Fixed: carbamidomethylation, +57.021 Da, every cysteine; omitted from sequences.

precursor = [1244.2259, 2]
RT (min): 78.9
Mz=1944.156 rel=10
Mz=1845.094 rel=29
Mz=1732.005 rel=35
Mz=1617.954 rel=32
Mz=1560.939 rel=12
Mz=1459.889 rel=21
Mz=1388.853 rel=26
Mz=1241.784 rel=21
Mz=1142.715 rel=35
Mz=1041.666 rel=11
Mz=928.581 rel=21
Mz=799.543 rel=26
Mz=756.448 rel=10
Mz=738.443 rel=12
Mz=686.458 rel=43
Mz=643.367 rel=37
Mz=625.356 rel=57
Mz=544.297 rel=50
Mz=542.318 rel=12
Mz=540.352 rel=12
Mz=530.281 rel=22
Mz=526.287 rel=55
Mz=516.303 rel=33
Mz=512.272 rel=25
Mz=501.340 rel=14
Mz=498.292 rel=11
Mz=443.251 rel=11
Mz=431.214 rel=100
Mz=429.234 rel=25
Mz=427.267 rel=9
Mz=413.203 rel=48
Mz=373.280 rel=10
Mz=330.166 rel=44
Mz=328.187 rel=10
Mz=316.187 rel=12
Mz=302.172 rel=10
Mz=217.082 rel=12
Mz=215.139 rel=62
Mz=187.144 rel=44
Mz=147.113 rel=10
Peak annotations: 147.11 (y(1)); 373.28 (y(3)); 501.34 (y(4)); 686.46 (y(6)); 799.54 (y(7)); 928.58 (y(8)); 1041.67 (y(9)); 1142.72 (y(10)); 1241.78 (y(11)); 1388.85 (y(12)); 1459.89 (y(13)); 1560.94 (y(14)); 1617.95 (y(15)); 1732.01 (y(16)); 1845.09 (y(17)); 1944.16 (y(18)); 215.14 (b(2)); 316.19 (b(3)); 431.21 (b(4)); 544.30 (b(5)); 643.37 (b(6)); 756.45 (b(7)); 413.20 (b(4)-H2O); 526.29 (b(5)-H2O); 625.36 (b(6)-H2O); 738.44 (b(7)-H2O); 187.14 (a(2)); 516.30 (a(5)); 217.08 (internal TD); 328.19 (internal DIV); 330.17 (internal ITD); 427.27 (internal IGKQ); 429.23 (internal TDIV); 443.25 (internal ITDI)
Proposed sequence: TITDIVLNGTAFVTLEIGKQLIK
Conf.: 0.99
Formula: C114H195N27O34 | Explained intensity: 92% | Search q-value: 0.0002 | Order taken from the database: T1-I2, G18-K19

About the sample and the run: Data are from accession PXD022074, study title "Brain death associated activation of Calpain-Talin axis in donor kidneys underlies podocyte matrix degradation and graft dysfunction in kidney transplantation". The material is from Homo sapiens. The proteins were cleaved with trypsin. Measured on Q Exactive HF.